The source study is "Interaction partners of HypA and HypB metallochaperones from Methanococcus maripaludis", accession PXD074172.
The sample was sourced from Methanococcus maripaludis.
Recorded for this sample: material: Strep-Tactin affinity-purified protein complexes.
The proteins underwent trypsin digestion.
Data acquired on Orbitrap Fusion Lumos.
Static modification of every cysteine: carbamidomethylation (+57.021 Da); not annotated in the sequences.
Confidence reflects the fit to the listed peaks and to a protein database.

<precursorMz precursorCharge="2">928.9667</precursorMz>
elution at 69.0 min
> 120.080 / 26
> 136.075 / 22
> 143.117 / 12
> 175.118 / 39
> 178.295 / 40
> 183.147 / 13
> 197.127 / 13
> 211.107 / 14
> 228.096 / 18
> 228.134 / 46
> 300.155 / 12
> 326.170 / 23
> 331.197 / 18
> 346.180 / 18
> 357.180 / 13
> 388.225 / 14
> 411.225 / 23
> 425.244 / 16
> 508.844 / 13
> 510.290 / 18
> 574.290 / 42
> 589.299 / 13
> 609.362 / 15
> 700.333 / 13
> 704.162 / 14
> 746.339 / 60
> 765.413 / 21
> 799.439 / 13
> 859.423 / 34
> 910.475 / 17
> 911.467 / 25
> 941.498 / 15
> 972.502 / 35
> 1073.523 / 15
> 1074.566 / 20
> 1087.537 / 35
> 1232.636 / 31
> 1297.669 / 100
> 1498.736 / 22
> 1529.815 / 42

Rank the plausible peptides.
{"TSGISNPLDLIGDADVNR": "firm, 99%"}

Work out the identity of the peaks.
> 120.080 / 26 unknown
> 136.075 / 22 unknown
> 143.117 / 12 unknown
> 175.118 / 39 y1
> 178.295 / 40 unknown
> 183.147 / 13 unknown
> 197.127 / 13 unknown
> 211.107 / 14 unknown
> 228.096 / 18 b3-H2O
> 228.134 / 46 unknown
> 300.155 / 12 unknown
> 326.170 / 23 int. PLD
> 331.197 / 18 unknown
> 346.180 / 18 unknown
> 357.180 / 13 unknown
> 388.225 / 14 y3
> 411.225 / 23 unknown
> 425.244 / 16 unknown
> 508.844 / 13 unknown
> 510.290 / 18 unknown
> 574.290 / 42 y5
> 589.299 / 13 unknown
> 609.362 / 15 int. PLDLIG
> 700.333 / 13 unknown
> 704.162 / 14 unknown
> 746.339 / 60 y7
> 765.413 / 21 unknown
> 799.439 / 13 unknown
> 859.423 / 34 y8
> 910.475 / 17 unknown
> 911.467 / 25 unknown
> 941.498 / 15 unknown
> 972.502 / 35 y9
> 1073.523 / 15 unknown
> 1074.566 / 20 unknown
> 1087.537 / 35 y10
> 1232.636 / 31 unknown
> 1297.669 / 100 y12
> 1498.736 / 22 y14
> 1529.815 / 42 unknown

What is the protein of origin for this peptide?
acetate--CoA ligase (ADP-forming) (HNP85_001695, A0A8T4CMZ6), residues 341 to 358; the same sequence is also encoded elsewhere (other genes: 10).

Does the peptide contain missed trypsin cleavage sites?
Zero.

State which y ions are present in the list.
y1, y3, y5, y7, y8, y9, y10, y12 and y14.

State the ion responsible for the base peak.
At m/z 1297.669 the ion is y12, which denotes the last 12 residues (PLDLIGDADVNR), charge 1+.